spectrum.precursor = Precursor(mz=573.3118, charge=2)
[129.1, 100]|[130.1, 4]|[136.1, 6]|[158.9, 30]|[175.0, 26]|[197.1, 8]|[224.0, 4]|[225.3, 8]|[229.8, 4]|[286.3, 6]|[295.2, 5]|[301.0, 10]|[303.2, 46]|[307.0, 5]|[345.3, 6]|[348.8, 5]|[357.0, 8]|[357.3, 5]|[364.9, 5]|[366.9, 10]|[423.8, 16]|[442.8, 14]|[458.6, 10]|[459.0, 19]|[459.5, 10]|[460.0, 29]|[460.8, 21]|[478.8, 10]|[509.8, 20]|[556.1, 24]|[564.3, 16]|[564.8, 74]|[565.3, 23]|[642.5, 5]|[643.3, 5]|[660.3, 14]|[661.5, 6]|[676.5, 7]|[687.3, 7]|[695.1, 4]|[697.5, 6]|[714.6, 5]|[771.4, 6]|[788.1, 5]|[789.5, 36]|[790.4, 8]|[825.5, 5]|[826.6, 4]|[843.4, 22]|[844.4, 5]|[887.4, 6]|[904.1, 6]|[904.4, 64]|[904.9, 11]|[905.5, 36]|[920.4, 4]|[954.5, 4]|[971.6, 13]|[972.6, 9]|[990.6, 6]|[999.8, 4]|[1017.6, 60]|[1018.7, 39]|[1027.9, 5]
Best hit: KLDEEVEKR [very strong, 99%]
PTMs: none; Calculated monoisotopic mass: 1144.6088 Da; Error: +0.2 ppm; Explained intensity: 41%; Observed mass: 1144.609 Da; Order taken from the database: E5-E7
Marked peaks: 904.4: y7, 1017.6: y8, 303.2: y2, 1018.7: y8 iso1, 789.5: y6, 175.0: y1, 843.4: b7, 564.3: precursor-18^2, 660.3: y5, 971.6: b8, 972.6: b8 iso1, 790.4: y6 iso1, 225.3: b2-17, 661.5: y5 iso1, 697.5: b6-17, 771.4: y6-18, 887.4: y7-17, 825.5: b7-18, 643.3: y5-17, 844.4: b7 iso1, 357.3: b3, 954.5: b8-17

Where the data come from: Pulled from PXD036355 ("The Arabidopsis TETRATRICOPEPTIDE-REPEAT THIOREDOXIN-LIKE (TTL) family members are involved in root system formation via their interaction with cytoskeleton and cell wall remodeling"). Species: Arabidopsis thaliana. Conditions of this sample: material: seedlings (2-week-old); extract: anti-GFP immunoprecipitate. Protease: trypsin. Spectra from Orbitrap Fusion. Fragments were measured at unit resolution, so match them within 0.5 m/z.